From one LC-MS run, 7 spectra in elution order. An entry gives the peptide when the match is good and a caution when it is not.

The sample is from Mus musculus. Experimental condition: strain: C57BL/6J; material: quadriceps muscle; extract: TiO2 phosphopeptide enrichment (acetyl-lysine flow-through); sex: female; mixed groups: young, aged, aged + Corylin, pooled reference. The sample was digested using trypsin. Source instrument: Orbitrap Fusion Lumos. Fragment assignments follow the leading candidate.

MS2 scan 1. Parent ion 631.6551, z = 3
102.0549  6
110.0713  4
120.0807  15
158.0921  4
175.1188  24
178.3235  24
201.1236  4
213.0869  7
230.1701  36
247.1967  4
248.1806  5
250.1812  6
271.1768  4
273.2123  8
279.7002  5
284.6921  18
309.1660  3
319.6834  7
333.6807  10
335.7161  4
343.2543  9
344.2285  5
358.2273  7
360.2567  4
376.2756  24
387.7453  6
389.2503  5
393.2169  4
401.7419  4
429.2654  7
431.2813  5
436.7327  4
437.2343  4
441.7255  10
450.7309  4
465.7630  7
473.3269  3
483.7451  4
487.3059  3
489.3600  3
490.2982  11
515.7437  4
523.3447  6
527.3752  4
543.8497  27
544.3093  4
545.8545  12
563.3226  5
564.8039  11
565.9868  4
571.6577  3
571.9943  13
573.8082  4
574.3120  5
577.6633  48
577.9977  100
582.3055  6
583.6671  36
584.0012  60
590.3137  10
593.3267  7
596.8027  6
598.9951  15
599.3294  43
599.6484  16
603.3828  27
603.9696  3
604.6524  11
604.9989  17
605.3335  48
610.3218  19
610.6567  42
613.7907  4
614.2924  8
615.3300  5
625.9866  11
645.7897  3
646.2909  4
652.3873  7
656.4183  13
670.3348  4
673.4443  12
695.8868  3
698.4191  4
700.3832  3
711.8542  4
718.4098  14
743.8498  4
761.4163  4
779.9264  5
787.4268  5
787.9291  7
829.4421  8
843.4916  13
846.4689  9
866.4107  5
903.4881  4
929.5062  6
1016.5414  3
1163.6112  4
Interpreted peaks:
175.1188	y_1 +R
389.2503	y_3 +TI
490.2982	y_4 +T
603.3828	y_5 +L
718.4098	y_6 +D
846.4689	y_7 +Q
343.2543	b_1 +[TMT6plex]-L
250.1812	b_2^2 +R
333.6807	b_3^2 +S[Phospho]
450.7309	b_5^2 +FS
645.7897	b_8^2 +M[Oxidation]QD
158.0921	y_1-NH3
271.1768	y_2-NH3
829.4421	y_7-NH3
929.5062	y_8-CH4SO
1016.5414	y_9-CH4SO
1163.6112	y_10-CH4SO
284.6921	b_3-H3PO4^2
358.2273	b_4-H3PO4^2
401.7419	b_5-H3PO4^2
441.7255	b_5-H2O^2
596.8027	b_8-H3PO4^2
743.8498	b_10-H2O^2
598.9951	prec-H3PO4^3
610.3218	prec-CH4SO^3
120.0807	immonium F
230.1701	intact tag
646.2909	b_8^2 isotope
Candidate: [TMT6plex]-LRS[Phospho]FSM[Oxidation]QDLTTIR (99%)
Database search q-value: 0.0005
Taxon: Mus musculus

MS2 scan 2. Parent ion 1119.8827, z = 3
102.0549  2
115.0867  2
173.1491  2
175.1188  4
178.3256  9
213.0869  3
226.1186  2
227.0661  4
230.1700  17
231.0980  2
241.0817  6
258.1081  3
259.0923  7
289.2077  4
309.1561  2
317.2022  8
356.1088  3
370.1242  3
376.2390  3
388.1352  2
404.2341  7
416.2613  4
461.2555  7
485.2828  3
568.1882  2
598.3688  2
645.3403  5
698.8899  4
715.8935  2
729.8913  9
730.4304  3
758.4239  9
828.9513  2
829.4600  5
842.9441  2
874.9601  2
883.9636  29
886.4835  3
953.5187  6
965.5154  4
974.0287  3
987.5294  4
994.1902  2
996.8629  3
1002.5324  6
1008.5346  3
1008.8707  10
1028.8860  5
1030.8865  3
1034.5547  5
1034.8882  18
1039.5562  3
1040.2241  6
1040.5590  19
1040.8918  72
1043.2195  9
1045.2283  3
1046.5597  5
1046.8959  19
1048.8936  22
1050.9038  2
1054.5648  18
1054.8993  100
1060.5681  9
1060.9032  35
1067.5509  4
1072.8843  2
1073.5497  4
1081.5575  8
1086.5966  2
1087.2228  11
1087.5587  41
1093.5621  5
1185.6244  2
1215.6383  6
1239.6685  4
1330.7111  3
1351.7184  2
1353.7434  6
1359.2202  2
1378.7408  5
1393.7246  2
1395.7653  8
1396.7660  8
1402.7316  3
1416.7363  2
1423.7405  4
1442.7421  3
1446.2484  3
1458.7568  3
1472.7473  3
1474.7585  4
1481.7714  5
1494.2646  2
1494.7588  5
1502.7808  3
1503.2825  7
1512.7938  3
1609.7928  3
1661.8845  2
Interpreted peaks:
175.1188	y_1 +R
416.2613	y_4 +ALG
317.2022	b_1 +[TMT6plex]-S
404.2341	b_2 +S
461.2555	b_3 +G
645.3403	b_5 +PS
758.4239	b_6 +L
829.4600	b_7 +A
886.4835	b_8 +G
987.5294	b_9 +T
1086.5966	b_10 +V
1215.6383	b_11 +E
729.8913	b_13^2 +SR
485.2828	y_5-H3PO4
598.3688	y_6-H3PO4
1185.6244	y_12-H3PO4
1395.7653	y_14-H3PO4
883.9636	b_16-H3PO4^2
289.2077	a_1
376.2390	a_2
730.4304	a_6
1087.2228	prec-H3PO4^3
102.0549	immonium E
230.1700	intact tag
1396.7660	y_14-H3PO4 isotope
Candidate: [TMT6plex]-SSGPSLAGTVESRPQT[Phospho]PLSEASGRLS[Phospho]ALGR (85%); [TMT6plex]-SSGPSLAGTVESRPQT[Phospho]PLSEAS[Phospho]GRLSALGR (10%)
Too few site-determining ions to place the modification firmly.
Taxon: Mus musculus

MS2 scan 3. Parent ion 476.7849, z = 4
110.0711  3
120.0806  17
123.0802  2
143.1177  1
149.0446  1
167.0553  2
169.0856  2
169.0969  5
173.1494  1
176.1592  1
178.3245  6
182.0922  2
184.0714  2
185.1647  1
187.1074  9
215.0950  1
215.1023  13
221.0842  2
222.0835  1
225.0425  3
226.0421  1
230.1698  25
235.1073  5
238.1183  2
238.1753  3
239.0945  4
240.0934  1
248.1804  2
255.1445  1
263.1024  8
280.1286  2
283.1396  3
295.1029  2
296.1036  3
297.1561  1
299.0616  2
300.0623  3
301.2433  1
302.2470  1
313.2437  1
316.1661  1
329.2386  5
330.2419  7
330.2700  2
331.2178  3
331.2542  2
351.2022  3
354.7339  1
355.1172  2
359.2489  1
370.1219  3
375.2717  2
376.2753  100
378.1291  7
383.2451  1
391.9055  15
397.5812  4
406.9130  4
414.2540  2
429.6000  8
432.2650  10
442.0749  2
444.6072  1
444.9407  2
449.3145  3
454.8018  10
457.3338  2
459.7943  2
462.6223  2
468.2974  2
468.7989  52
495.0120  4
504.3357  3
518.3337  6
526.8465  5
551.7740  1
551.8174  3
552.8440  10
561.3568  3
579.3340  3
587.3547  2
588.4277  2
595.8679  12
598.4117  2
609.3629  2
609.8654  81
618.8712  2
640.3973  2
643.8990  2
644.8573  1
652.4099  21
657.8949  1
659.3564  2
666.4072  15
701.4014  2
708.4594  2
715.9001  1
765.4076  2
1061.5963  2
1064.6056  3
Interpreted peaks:
376.2753	y_1 +K[TMT6plex]
238.1753	y_2^2 +V
588.4277	y_3 +L
331.2178	b_1 +[TMT6plex]-T
432.2650	b_2 +T
579.3340	b_3 +F
468.7989	b_4^2 +K[TMT6plex]
518.3337	b_5^2 +V
359.2489	y_1-NH3
457.3338	y_2-H2O
414.2540	b_2-H2O
459.7943	b_4-H2O^2
552.8440	b_6-H3PO4^2
609.8654	b_7-H3PO4^2
666.4072	b_8-H3PO4^2
120.0806	immonium F
230.1698	intact tag
Candidate: [TMT6plex]-TTFK[TMT6plex]VS[Phospho]NLVK[TMT6plex] (99%)
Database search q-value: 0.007
Taxon: Mus musculus

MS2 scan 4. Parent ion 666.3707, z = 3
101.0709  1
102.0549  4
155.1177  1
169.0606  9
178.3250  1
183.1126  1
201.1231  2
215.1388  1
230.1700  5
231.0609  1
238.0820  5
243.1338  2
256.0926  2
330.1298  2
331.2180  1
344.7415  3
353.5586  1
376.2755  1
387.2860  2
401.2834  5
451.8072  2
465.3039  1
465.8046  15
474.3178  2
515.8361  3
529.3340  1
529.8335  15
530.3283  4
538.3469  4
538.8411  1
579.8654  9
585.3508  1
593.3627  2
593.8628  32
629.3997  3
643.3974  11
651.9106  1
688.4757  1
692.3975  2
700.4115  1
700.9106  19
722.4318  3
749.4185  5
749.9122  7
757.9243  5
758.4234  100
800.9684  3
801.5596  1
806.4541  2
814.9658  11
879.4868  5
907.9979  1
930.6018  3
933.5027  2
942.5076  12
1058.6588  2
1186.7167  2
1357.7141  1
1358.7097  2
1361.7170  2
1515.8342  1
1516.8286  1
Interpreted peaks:
376.2755	y_1 +K[TMT6plex]
688.4757	y_4 +VGR
344.7415	y_4^2
801.5596	y_5 +L
401.2834	y_5^2
465.3039	y_6^2 +Q
643.3974	y_9^2 +EAR
700.9106	y_10^2 +D
331.2180	b_1 +[TMT6plex]-T
692.3975	y_10-NH3^2
101.0709	immonium Q
102.0549	immonium E
230.1700	intact tag
Candidate: [TMT6plex]-TVS[Phospho]DEARQLVGRK[TMT6plex] (80%)

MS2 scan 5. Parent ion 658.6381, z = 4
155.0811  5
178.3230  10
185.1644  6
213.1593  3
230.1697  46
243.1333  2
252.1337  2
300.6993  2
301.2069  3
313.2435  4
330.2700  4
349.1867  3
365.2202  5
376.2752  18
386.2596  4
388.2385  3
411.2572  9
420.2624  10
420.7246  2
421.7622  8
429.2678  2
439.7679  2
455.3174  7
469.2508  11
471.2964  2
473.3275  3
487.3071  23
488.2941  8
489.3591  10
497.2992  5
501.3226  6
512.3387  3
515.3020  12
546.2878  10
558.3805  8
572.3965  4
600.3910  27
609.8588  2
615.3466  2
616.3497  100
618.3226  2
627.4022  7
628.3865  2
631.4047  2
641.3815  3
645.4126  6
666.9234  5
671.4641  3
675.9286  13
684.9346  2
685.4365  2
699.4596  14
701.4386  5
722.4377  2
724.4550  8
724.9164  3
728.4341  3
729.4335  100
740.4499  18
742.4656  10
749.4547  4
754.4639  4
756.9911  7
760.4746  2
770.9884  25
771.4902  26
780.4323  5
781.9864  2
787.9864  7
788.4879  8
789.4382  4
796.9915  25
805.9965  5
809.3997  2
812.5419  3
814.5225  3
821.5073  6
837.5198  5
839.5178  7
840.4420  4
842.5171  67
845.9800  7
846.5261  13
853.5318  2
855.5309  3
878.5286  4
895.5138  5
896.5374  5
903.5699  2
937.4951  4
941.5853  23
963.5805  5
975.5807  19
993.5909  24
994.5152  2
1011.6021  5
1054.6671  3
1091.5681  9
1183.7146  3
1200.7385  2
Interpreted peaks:
376.2752	y_1 +K[TMT6plex]
489.3591	y_2 +I
840.4420	y_5 +PSS[Phospho]
420.7246	y_5^2
937.4951	y_6 +P
469.2508	y_6^2
994.5152	y_7 +G
1091.5681	y_8 +P
546.2878	y_8^2
724.9164	y_9^2 +K[TMT6plex]
789.4382	y_10^2 +E
845.9800	y_11^2 +I
895.5138	y_12^2 +V
301.2069	b_1 +[TMT6plex]-A
388.2385	b_2 +S
501.3226	b_3 +I
616.3497	b_4 +D
729.4335	b_5 +I
842.5171	b_6 +L
941.5853	b_7 +V
1054.6671	b_8 +I
1183.7146	b_9 +E
770.9884	b_10^2 +K[TMT6plex]
558.3805	y_3-H3PO4
645.4126	y_4-H3PO4
742.4656	y_5-H3PO4
839.5178	y_6-H3PO4
420.2624	y_6-H3PO4^2
993.5909	y_8-H3PO4
497.2992	y_8-H3PO4^2
675.9286	y_9-H3PO4^2
740.4499	y_10-H3PO4^2
780.4323	y_10-H2O^2
796.9915	y_11-H3PO4^2
846.5261	y_12-H3PO4^2
473.3275	a_3
701.4386	a_5
814.5225	a_6
155.0811	internal PG
185.1644	internal LV-CO
213.1593	internal LV
243.1333	internal IE
252.1337	internal PGP
349.1867	internal PGPP
455.3174	internal K[TMT6plex]P
487.3071	internal EK[TMT6plex]
512.3387	internal K[TMT6plex]PG
600.3910	internal IEK[TMT6plex]
641.3815	internal EK[TMT6plex]PG
699.4596	internal VIEK[TMT6plex]
230.1697	intact tag
771.4902	b_10^2 isotope
Candidate: [TMT6plex]-ASIDILVIEK[TMT6plex]PGPPSS[Phospho]IK[TMT6plex] (85%); [TMT6plex]-ASIDILVIEK[TMT6plex]PGPPS[Phospho]SIK[TMT6plex] (10%)
Too few site-determining ions to place the modification firmly.
Taxon: Mus musculus

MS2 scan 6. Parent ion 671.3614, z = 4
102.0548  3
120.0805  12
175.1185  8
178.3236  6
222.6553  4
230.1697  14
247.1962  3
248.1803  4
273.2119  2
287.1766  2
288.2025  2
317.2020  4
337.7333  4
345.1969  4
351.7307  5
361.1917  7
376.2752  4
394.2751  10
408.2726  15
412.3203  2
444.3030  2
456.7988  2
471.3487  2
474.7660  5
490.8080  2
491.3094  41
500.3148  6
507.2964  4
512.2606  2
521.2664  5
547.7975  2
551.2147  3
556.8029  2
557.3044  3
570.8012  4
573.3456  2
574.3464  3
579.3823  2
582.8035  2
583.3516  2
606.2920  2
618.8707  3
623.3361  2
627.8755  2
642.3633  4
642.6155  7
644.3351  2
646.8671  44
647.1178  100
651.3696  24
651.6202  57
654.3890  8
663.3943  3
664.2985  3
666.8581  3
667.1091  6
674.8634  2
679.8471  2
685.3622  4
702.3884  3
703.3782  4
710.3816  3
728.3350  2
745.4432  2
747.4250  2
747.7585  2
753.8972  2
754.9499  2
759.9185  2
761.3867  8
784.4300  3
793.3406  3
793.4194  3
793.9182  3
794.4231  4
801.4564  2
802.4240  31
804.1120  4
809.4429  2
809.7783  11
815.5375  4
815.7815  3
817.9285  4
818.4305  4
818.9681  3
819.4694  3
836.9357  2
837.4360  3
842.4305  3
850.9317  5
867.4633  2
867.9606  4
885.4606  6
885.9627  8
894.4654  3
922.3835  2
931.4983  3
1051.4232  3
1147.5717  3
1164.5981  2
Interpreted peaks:
175.1185	y_1 +R
444.3030	y_3 +LR
222.6553	y_3^2
573.3456	y_4 +E
287.1766	y_4^2
702.3884	y_5 +E
801.4564	y_6 +V
474.7660	y_7^2 +F
1164.5981	y_9 +SE
582.8035	y_9^2
674.8634	y_11^2 +AL
710.3816	y_12^2 +A
753.8972	y_13^2 +S
802.4240	y_14^2 +P
345.1969	b_1 +[TMT6plex]-D
351.7307	b_2^2 +K[TMT6plex]
815.5375	b_3 +L
408.2726	b_3^2
456.7988	b_4^2 +P
703.3782	b_9^2
759.9185	b_10^2 +L
867.9606	b_12^2 +SE
685.3622	y_5-NH3
784.4300	y_6-NH3
931.4983	y_7-NH3
1147.5717	y_9-NH3
793.4194	y_14-H2O^2
793.9182	y_14-NH3^2
836.9357	y_15-H3PO4^2
885.4606	y_16-H3PO4^2
491.3094	b_5-H3PO4^2
583.3516	b_7-H3PO4^2
623.3361	b_7-H2O^2
618.8707	b_8-H3PO4^2
654.3890	b_9-H3PO4^2
794.4231	b_11-H2O^2
818.9681	b_12-H3PO4^2
317.2020	a_1
646.8671	prec-H3PO4^4
666.8581	prec-H2O^4
667.1091	prec-NH3^4
471.3487	internal K[TMT6plex]L
102.0548	immonium E
120.0805	immonium F
230.1697	intact tag
647.1178	prec-H3PO4^4 isotope
819.4694	b_12-H3PO4^2 isotope
837.4360	y_15-H3PO4^2 isotope
885.9627	y_16-H3PO4^2 isotope
Candidate: [TMT6plex]-DK[TMT6plex]LPS[Phospho]PSAALSEFVEELRR (98%)
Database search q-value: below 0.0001
Taxon: Mus musculus

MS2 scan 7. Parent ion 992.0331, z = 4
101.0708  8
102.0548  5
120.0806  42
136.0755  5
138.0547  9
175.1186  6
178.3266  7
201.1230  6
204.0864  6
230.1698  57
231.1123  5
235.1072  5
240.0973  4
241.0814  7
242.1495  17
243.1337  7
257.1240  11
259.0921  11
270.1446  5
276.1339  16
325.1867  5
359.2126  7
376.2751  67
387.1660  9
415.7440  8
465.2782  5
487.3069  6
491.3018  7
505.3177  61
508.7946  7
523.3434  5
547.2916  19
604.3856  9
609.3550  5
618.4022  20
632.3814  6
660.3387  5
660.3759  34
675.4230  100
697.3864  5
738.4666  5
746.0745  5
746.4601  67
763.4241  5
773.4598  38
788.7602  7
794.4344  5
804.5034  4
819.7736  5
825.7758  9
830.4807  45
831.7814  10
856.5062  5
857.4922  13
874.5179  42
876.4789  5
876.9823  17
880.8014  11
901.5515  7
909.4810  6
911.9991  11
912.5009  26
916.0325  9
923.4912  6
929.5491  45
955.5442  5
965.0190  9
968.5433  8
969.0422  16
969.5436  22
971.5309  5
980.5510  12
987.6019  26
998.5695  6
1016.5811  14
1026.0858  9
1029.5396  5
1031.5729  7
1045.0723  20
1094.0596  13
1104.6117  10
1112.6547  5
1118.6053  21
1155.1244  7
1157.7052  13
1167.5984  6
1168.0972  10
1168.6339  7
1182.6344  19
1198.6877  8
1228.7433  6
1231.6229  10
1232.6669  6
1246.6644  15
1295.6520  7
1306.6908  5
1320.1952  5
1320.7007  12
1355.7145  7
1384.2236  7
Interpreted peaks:
376.2751	y_1 +K[TMT6plex]
505.3177	y_2 +E
618.4022	y_3 +I
675.4230	y_4 +G
746.4601	y_5 +A
874.5179	y_6 +Q
987.6019	y_7 +L
1157.7052	y_9 +GL
1228.7433	y_10 +A
359.2126	b_1 +[TMT6plex]-E
547.2916	b_3 +TS
660.3759	b_4 +I
773.4598	b_5 +I
830.4807	b_6 +G
929.5491	b_7 +V
1016.5811	b_8 +S
965.0190	b_14^2
1029.5396	b_15^2 +E
1094.0596	b_16^2 +E
1167.5984	b_17^2 +F
1231.6229	b_18^2 +Q
1295.6520	b_19^2 +Q
487.3069	y_2-H2O
856.5062	y_6-H2O
857.4922	y_6-NH3
998.5695	b_8-H2O
1198.6877	b_10-H3PO4
916.0325	b_14-H3PO4^2
980.5510	b_15-H3PO4^2
1045.0723	b_16-H3PO4^2
1118.6053	b_17-H3PO4^2
1182.6344	b_18-H3PO4^2
1246.6644	b_19-H3PO4^2
1320.1952	b_20-H3PO4^2
1355.7145	b_21-H3PO4^2
1384.2236	b_22-H3PO4^2
632.3814	a_4
901.5515	a_7
201.1230	internal SI
241.0814	internal EE-H2O
242.1495	internal LQ
243.1337	internal IE
257.1240	internal QQ
259.0921	internal EE
276.1339	internal FQ
101.0708	immonium Q
102.0548	immonium E
120.0806	immonium F
230.1698	intact tag
1168.0972	b_17^2 isotope
1320.7007	b_20-H3PO4^2 isotope
Candidate: [TMT6plex]-ETSIIGVSLS[Phospho]SSTK[TMT6plex]EEFQQFAGLLQAGIEK[TMT6plex] (35%); [TMT6plex]-ETSIIGVSLSSS[Phospho]TK[TMT6plex]EEFQQFAGLLQAGIEK[TMT6plex] (30%); [TMT6plex]-ETSIIGVSLSS[Phospho]STK[TMT6plex]EEFQQFAGLLQAGIEK[TMT6plex] (25%); [TMT6plex]-ETSIIGVSLSSST[Phospho]K[TMT6plex]EEFQQFAGLLQAGIEK[TMT6plex] (10%)
Too few site-determining ions to place the modification firmly.
Taxon: Mus musculus